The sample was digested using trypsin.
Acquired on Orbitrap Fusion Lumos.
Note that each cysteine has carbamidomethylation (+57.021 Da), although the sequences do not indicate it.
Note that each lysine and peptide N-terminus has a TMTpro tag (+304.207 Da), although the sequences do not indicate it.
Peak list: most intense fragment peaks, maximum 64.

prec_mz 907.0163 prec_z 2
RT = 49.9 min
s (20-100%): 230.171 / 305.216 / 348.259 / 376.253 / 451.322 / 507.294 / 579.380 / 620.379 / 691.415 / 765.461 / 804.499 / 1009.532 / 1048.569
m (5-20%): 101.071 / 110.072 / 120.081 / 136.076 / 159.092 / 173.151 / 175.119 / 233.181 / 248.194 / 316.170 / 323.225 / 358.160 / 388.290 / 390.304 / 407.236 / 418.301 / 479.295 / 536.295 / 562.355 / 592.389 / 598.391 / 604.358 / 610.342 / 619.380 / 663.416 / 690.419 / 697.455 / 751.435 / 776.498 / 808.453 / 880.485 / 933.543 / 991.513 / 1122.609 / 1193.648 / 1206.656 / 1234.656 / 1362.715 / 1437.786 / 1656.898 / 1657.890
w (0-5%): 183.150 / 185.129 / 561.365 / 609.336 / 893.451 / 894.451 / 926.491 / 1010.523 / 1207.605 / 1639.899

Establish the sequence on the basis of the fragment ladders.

The precursor ion (m/z 907.0163, charge 2+) has a neutral mass of 1812.018 Da.

Start at 19.018 (water plus a proton) and follow the y series from the C-terminus:
y1 451.322: +432.304 = K(+304.21)
y2 579.380: +128.058 = Q
y3 765.461: +186.081 = W
y4 880.485: +115.024 = D
y5 1009.532: +129.047 = E
y6 1122.609: +113.077 = L/I
y7 1193.648: +71.039 = A
y9 1437.786: +244.138 = a gap, perhaps F + P, or L/I + M
Subtract the last y ion from the whole peptide (MH+): 375.24 = A with the terminal +304.21

b series (read from the N-terminus; start 1.007, a proton):
b1 376.253: +375.246 = A with the terminal +304.21
b2 507.294: +131.041 = M
b3 620.379: +113.085 = L/I
b4 691.415: +71.036 = A
b5 804.499: +113.084 = L/I
b6 933.543: +129.044 = E
b7 1048.569: +115.026 = D
b8 1234.656: +186.087 = W
b9 1362.715: +128.059 = Q
Difference between MH+ less water and the last b ion: 432.30 = K(+304.21)

Sequence matched: AMLAIEDWQK (theoretical mass 1812.010 Da). The masses do not tell L from I, so that choice is not read from the ladders.

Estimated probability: 0.99
Ion assignments: 101.071 is imm Q, 159.092 is imm W, 185.129 is int LA, 305.216 is cleaved tag, 316.170 is int MLA, 348.259 is a1, 358.160 is int IED, 376.253 is b1, 451.322 is y1, 479.295 is a2, 507.294 is b2, 562.355 is y2-NH3, 579.380 is y2, 592.389 is a3, 620.379 is b3, 691.415 is b4, 765.461 is y3, 804.499 is b5, 880.485 is y4, 933.543 is b6, 991.513 is y5-H2O, 1009.532 is y5, 1048.569 is b7, 1122.609 is y6, 1193.648 is y7, 1206.656 is a8, 1234.656 is b8, 1362.715 is b9, 1437.786 is y9